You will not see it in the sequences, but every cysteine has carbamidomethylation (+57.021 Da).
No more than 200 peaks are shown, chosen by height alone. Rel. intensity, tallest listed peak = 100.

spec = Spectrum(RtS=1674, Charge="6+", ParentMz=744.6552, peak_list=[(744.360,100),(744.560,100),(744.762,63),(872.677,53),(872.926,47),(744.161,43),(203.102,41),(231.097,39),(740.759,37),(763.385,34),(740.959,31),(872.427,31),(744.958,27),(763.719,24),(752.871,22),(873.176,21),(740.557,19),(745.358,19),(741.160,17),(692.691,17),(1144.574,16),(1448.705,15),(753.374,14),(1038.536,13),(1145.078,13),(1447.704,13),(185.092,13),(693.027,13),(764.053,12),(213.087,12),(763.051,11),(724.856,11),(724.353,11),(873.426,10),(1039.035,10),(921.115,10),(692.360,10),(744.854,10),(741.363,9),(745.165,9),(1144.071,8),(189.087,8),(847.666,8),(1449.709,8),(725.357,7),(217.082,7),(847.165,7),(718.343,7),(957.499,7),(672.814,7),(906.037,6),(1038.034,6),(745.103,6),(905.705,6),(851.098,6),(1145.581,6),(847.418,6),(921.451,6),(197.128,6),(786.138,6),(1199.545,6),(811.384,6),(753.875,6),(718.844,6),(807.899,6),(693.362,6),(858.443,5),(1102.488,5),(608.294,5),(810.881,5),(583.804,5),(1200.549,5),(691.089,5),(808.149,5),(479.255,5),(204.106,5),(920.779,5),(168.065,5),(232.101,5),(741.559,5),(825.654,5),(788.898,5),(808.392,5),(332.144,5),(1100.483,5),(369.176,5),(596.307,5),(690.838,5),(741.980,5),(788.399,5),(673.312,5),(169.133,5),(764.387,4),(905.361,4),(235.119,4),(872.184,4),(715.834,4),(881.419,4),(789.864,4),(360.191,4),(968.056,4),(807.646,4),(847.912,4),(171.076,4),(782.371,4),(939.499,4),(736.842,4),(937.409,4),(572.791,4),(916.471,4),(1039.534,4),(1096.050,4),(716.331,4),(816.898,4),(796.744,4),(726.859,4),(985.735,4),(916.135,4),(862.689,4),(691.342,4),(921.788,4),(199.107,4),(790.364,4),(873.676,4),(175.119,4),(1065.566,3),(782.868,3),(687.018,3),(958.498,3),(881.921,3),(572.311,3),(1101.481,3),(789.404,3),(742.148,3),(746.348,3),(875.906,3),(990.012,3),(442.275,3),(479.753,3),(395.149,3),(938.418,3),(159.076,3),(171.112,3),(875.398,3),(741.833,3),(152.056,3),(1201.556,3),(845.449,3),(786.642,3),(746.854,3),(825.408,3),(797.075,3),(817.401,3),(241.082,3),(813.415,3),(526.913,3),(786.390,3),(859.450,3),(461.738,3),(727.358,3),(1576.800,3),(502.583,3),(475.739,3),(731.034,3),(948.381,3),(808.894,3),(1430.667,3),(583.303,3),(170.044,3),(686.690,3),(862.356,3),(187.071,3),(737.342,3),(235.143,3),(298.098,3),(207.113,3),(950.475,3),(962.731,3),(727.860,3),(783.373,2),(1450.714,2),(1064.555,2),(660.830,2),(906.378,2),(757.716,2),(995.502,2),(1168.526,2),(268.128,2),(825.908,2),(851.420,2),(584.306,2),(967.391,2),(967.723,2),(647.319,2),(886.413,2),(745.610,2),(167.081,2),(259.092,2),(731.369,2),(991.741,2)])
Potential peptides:
1) LLRDDEAHLQEDQGEEECFHDCSASFEEEPGADKVENK | highly likely, 90%
Modified residues: only the fixed ones
Molecular formula: C184H276N52O74S2
Mass error: +0.0 ppm
Matched intensity: 9%
Residues the ladder does not order: L1-A7, L9-Q10, E17-A24, P30-K38
Fragment matches:
y9+: 957.499
y9++: 479.255
y11++: 608.294
y12++: 672.814
y13++: 746.348
y14++: 789.864
y14+++: 526.913
y22+++: 862.356
y23+++: 905.361
y24+++: 948.381
y25+++: 967.391
b7+: 813.415
b8+: 950.475
b8++: 475.739
b10++: 596.307
b11++: 660.830
b12++: 718.343
b13++: 782.371
b14++: 810.881
b15++: 875.398
y7-NH3+: 786.390
b6-H2O+: 724.353
y9++ 13C: 479.753
y12++ 13C: 673.312
b12++ 13C: 718.844
b6-H2O+ 13C: 725.357
y13++ 13C: 746.854
b13++ 13C: 782.868
b13++ 13C2: 783.373
y14++ 13C: 790.364
b14++ 13C: 811.384
y22+++ 13C: 862.689
b15++ 13C: 875.906
y9+ 13C: 958.498
y25+++ 13C: 967.723
y25+++ 13C2: 968.056
Likely co-fragmented peptide: TETSASPHCPVYVPDPTSTIKPGPNSHNSNTPGIR [z=5] - y1+ 175.119, b2+ 231.097, b3+ 332.144, y4+ 442.275, y8+ 858.443, y9+ 995.502, y14+ 1447.704

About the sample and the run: The proteins had been digested by trypsin. Fragmentation type: HCD.